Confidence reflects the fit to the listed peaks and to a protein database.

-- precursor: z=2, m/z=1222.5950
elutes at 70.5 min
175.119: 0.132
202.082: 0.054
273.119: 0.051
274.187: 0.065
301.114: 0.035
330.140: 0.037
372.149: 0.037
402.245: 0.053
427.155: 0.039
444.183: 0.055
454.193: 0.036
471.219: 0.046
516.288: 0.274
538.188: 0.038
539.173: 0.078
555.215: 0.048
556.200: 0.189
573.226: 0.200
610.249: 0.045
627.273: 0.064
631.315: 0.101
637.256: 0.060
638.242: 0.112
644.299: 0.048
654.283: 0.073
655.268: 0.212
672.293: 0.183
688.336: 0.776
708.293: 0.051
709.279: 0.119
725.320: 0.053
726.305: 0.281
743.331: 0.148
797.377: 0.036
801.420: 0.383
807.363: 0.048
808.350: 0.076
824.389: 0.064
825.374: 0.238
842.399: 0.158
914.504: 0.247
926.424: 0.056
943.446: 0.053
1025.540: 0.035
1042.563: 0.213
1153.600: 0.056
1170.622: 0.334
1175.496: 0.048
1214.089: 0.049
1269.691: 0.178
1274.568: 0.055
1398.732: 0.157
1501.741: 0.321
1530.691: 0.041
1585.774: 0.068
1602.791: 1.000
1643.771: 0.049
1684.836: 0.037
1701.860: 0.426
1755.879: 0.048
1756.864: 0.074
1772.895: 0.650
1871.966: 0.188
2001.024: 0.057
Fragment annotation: y1 at 175.119 | y2 at 274.187 | y3 at 402.245 | y4 at 516.288 | y5 at 631.315 | y6 at 688.336 | y7 at 801.420 | y8 at 914.504 | y9 at 1042.563 | y10 at 1170.622 | y11 at 1269.691 | y12 at 1398.732 | y13 at 1501.741 | y14 at 1602.791 | y15 at 1701.860 | y16 at 1772.895 | y17 at 1871.966 | b2 at 202.082 | b3 at 273.119 | b4 at 330.140 | b5 at 444.183 | b6 at 573.226 | b7 at 672.293 | b8 at 743.331 | b9 at 842.399 | b10 at 943.446 | b12 at 1175.496 | b13 at 1274.568 | b15 at 1530.691 | b16 at 1643.771 | b17 at 1756.864 | y9-NH3 at 1025.540 | y10-NH3 at 1153.600 | y14-NH3 at 1585.774 | y15-NH3 at 1684.836 | y16-NH3 at 1755.879 | b5-NH3 at 427.155 | b6-H2O at 555.215 | b6-NH3 at 556.200 | b7-H2O at 654.283 | b7-NH3 at 655.268 | b8-H2O at 725.320 | b8-NH3 at 726.305 | b9-H2O at 824.389 | b9-NH3 at 825.374 | b10-NH3 at 926.424 | a7 at 644.299 | precursor-NH3++ at 1214.089 | internal GNE at 301.114 | internal AGNE at 372.149
Best candidate: NSAGNEVAVTCEVQQLLGDNQVR (confidence 99%)
Modifications: none; Formula: C99H166N32O38S; Monoisotopic mass: 2443.1762 Da; Precursor mass error: -0.3 ppm; Cleavages seen: 21 of 22; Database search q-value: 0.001; Source protein: ATP synthase subunit beta (atpD, P26527); Residues: 43-65

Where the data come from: Sample: Synechocystis sp. PCC 6803 substr. GT-S. The study aims to model the structure of the cyanobacterial phycobilisome core and its coupling to the photosystems. Isolated phycobilisome core preparations were cross-linked with an isotope-coded cross-linker, and the cross-links were identified by mass spectrometry. The cross-link restraints were combined with homology modeling. The sample: treatment: BS3 chemical cross-linking. Protein cleavage by trypsin. The peptides were measured on Q Exactive HF.